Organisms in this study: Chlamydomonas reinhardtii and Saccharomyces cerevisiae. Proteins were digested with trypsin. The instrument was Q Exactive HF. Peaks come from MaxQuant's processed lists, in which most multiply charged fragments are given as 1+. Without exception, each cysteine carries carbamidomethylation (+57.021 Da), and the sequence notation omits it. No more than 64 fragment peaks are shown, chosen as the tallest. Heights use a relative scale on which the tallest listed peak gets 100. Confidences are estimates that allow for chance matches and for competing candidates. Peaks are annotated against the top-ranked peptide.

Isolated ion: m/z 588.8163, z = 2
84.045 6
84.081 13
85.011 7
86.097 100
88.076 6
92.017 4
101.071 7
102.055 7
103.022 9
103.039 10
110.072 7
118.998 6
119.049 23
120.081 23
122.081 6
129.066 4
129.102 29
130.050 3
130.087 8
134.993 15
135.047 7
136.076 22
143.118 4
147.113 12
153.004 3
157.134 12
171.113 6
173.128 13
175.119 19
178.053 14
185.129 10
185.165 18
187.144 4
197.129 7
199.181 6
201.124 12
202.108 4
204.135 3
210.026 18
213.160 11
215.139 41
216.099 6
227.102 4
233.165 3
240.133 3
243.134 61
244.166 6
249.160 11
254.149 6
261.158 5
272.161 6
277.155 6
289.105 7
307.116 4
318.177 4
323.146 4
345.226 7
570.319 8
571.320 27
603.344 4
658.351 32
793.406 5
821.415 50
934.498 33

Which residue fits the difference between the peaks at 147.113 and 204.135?
Delta = 57.022; match: glycine (G) (residue mass 57.021).

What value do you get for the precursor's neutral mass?
1175.618 Da = 2 × (m/z − 1.00728).

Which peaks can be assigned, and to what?
147.113: y1+ +K; 204.135: y2+ +G; 318.177: y3+ +N; 821.415: y7+; 934.498: y8+ +L; 243.134: b2+ +IE; 129.102: y1-H2O+; 130.087: y1-NH3+; 215.139: a2+; 84.045: imm E-H2O; 84.081: imm K-NH3; 86.097: imm L/I; 102.055: imm E; 120.081: imm F

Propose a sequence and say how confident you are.
IELFENINGK, 85%

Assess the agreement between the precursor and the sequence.
theoretical_mz=588.8166; error=-0.5 ppm.